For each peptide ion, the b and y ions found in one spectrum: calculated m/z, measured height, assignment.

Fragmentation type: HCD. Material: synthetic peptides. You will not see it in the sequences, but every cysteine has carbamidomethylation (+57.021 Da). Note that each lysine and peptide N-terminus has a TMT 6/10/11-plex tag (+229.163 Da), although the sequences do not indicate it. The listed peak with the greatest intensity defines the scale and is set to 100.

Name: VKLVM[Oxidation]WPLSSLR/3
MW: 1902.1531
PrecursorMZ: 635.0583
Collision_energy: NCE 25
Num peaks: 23
175.119 41 y1
288.203 4 y2
329.239 14 b1
336.706 12 y6++
343.752 20 b2++
400.294 43 b3++
429.745 6 y7++
449.828 95 b4++
462.267 5 y4
503.263 3 y8++
523.346 70 b5++
575.351 7 y5
616.385 100 b6++
672.404 68 y6
721.454 15 b8++
764.970 14 b9++
787.968 19 y11++
808.486 13 b10++
858.483 24 y7
865.028 20 b11++
898.649 5 b4
1005.519 29 y8
1217.671 5 y10

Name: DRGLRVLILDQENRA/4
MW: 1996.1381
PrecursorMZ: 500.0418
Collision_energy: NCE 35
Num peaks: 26
246.156 2 y2
251.153 6 b2++
276.506 6 b5+++
309.529 5 b6+++
345.197 7 b1
347.224 15 b7+++
360.199 27 y3
384.919 14 b8+++
414.256 2 b5++
422.613 12 b9+++
460.956 100 b10+++
489.242 21 y4
503.642 11 b11+++
520.332 11 b7++
546.656 8 b12+++
551.657 7 y14+++
576.874 17 b8++
584.670 4 b13+++
617.300 32 y5
633.416 5 b9++
671.404 9 b4
690.930 18 b10++
732.327 25 y6
748.931 3 y13++
754.959 2 b11++
845.411 7 y7

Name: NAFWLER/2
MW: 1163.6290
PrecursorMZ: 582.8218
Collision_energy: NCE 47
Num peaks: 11
175.119 94 y1
304.162 10 y2
344.213 55 b1
415.250 100 b2
417.246 8 y3
562.319 86 b3
603.325 7 y4
748.398 11 b4
750.393 3 y5
821.430 3 y6
861.482 1 b5